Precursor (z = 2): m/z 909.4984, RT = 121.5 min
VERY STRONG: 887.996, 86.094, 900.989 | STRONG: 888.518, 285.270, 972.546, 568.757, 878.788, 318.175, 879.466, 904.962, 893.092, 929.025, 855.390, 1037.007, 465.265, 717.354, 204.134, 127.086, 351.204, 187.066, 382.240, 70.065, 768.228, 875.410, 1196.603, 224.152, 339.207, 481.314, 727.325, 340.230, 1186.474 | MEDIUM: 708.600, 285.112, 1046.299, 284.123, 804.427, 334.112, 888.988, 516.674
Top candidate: unidentified

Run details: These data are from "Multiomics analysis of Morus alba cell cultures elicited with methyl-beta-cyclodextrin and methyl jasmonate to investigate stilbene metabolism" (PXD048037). The biological source of the sample is Morus alba. Sample conditions: material: suspension culture cells; extract: total protein, phenol extraction, tryptic digest. The proteins had been digested by trypsin. Acquisition details: instrument 6550 iFunnel Q-TOF LC/MS, fragmentation CID.